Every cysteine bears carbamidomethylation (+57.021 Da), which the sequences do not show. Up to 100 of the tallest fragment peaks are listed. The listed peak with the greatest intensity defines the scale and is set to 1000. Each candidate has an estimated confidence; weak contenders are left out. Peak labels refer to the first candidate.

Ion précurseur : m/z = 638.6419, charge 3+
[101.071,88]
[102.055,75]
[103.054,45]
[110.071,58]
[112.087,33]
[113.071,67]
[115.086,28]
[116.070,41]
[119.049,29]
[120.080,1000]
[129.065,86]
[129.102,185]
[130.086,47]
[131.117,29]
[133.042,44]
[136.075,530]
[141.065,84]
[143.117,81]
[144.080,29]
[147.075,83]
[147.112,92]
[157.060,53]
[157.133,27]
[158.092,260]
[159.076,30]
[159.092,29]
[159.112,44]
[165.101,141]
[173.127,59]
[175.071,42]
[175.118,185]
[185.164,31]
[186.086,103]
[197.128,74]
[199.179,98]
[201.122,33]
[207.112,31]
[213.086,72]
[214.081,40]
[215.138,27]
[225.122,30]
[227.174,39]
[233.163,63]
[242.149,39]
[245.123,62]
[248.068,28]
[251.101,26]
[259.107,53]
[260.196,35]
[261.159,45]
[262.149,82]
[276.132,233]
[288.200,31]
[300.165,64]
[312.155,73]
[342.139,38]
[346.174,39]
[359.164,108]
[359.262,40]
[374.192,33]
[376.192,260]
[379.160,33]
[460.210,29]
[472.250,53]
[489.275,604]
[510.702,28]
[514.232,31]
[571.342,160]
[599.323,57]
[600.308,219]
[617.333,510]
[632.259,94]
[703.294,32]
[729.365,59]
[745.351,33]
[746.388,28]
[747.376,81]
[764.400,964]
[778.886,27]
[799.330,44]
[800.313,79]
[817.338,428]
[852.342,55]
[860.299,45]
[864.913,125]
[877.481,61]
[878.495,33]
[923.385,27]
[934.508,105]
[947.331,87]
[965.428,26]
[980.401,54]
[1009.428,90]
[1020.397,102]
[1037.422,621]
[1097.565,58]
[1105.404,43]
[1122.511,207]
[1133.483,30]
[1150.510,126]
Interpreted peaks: [(175.118, "y1+"), (262.149, "y2+"), (376.192, "y3+"), (489.275, "y4+"), (617.333, "y5+"), (764.400, "y6+"), (877.481, "y7+"), (934.508, "y8+"), (1097.565, "y9+"), (778.886, "y13++"), (864.913, "y15++"), (186.086, "b2+"), (514.232, "b5+"), (817.338, "b8+"), (980.401, "b9+"), (1037.422, "b10+"), (1150.510, "b11+"), (245.123, "y2-NH3+"), (359.164, "y3-NH3+"), (472.250, "y4-NH3+"), (599.323, "y5-H2O+"), (600.308, "y5-NH3+"), (300.165, "y5-H2O++"), (746.388, "y6-H2O+"), (747.376, "y6-NH3+"), (374.192, "y6-NH3++"), (799.330, "b8-H2O+"), (800.313, "b8-NH3+"), (1020.397, "b10-NH3+"), (510.702, "b10-NH3++"), (1133.483, "b11-NH3+"), (158.092, "a2+"), (1009.428, "a10+"), (1122.511, "a11+"), (129.065, "internal AG"), (233.163, "internal IF-CO"), (242.149, "internal QI"), (261.159, "internal IF"), (276.132, "internal FQ"), (460.210, "internal DRST"), (101.071, "Q immonium"), (112.087, "R-NH3 immonium"), (120.080, "F immonium"), (136.075, "Y immonium")]
Peptide matches:
- NAGDRSTDYGIFQINSR | firm
Modifications: none
Elemental formula: C80H124N26O29
Theoretical neutral mass: 1912.9028 Da
Mass error: +0.6 ppm
Matched intensity: 73%
Source protein: Lysozyme C (LYZ, P61626)
Taxon: Homo sapiens
Order not shown by the fragments: N1-A2, G3-D4, S6-D8

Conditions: The specimen is from Homo sapiens. Sample details: material: peripheral blood mononuclear cells; treatment: inflammatory stimulation plus dexamethasone; extract: cytoplasmic proteins. Fragmentation was carried out by HCD.